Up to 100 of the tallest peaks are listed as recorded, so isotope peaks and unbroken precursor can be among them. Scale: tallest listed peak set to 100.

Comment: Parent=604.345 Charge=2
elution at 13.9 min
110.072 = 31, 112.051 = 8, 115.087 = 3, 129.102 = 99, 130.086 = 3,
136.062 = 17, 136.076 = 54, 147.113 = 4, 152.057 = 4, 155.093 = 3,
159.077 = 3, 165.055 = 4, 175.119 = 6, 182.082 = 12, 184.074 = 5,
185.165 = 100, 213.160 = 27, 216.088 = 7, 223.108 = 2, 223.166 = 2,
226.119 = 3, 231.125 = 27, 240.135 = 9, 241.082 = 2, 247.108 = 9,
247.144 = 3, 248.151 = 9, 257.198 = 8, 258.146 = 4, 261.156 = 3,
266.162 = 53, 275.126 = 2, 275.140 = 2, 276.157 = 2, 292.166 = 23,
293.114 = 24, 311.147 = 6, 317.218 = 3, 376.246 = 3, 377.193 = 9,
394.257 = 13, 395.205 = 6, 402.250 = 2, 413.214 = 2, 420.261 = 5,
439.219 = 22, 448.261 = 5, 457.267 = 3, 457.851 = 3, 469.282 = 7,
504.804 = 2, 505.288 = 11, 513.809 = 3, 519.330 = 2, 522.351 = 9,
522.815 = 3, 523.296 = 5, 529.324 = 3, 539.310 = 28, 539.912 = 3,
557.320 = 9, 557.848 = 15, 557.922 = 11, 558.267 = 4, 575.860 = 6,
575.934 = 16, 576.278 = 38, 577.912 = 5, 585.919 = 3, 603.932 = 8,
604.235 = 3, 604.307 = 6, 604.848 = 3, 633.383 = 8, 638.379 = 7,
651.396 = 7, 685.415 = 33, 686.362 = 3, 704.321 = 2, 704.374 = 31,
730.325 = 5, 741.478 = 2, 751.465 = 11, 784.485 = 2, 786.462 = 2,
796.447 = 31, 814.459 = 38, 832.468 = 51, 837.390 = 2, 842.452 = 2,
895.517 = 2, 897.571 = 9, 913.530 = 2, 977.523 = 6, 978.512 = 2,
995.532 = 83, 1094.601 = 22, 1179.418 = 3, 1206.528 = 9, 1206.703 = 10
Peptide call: LVYKKHKEY
Confidence: high
Calculated monoisotopic mass: 1206.6761 Da
Bonds covered: 8 of 8
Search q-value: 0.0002
Source protein: Transmembrane glycoprotein NMB (GPNMB, Q14956)
Residues: 517-525
Measured neutral mass: 1206.675 Da
Peak assignments:
imm H	110.072
imm Y	136.076
y1	182.082
a2	185.165
b2	213.160
KE-H2O internal	240.135
KK internal	257.198
KE internal	258.146
KH internal	266.162
YK internal	292.166
y2-H2O	293.114
HKE-H2O internal	377.193
KKH internal	394.257
HKE internal	395.205
YKK internal	420.261
y3	439.219
b8-H2O²⁺	504.804
b8²⁺	513.809
VYKK internal	519.330
KKHK internal	522.351
KHKE internal	523.296
YKKH internal	557.320
y4-H2O	558.267
y4	576.278
y5-H2O	686.362
y5	704.374
b6-H2O	751.465
y6-H2O	814.459
y6	832.468
b7	897.571
y7-H2O	977.523
y7-NH3	978.512
y7	995.532
y8	1094.601

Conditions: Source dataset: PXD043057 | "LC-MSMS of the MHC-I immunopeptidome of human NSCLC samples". Source species: Homo sapiens. Recorded for this sample: material: lung tumor tissue; clinical group: non-small cell lung carcinoma; extract: MHC class I immunoprecipitation (W6/32), eluted peptides. No enzymatic digestion preceded the measurement of these peptides. Instrument used: orbitrap.